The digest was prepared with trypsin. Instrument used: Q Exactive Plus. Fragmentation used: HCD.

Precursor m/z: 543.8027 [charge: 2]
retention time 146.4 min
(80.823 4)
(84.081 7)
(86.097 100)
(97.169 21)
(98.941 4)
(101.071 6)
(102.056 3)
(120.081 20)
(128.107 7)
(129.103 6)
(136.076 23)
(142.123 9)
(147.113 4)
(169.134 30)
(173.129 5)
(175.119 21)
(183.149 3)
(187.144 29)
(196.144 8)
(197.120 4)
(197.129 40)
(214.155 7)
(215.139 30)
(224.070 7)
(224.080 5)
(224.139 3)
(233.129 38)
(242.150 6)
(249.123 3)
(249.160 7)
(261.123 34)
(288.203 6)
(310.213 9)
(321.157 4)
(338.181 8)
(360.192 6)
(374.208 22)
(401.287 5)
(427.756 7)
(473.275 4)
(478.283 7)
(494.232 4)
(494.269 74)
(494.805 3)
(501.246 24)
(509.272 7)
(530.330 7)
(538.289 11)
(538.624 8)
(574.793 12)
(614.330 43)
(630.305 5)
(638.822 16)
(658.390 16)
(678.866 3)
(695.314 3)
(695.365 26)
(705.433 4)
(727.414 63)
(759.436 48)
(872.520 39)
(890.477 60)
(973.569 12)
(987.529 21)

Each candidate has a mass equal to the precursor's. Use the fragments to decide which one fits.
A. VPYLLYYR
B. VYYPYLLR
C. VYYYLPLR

Answer: A
The b and y ion matches total 11 for A, 5 for B and 4 for C.

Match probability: 0.99
Annotation: 175.119 = y1; 338.181 = y2; 501.246 = y3; 614.330 = y4; 727.414 = y5; 890.477 = y6; 987.529 = y7; 494.269 = y7++; 197.129 = b2; 360.192 = b3; 473.275 = b4; 321.157 = y2-NH3; 169.134 = a2; 233.129 = int. PY-CO; 261.123 = int. PY; 374.208 = int. PYL; 86.097 = L/I immonium; 136.076 = Y immonium
Another precursor seems to contribute: LTLTQELLR [z=2] - 215.139 = b2; 288.203 = y2; 401.287 = y3; 530.330 = y4; 658.390 = y5; 759.436 = y6; 872.520 = y7; 973.569 = y8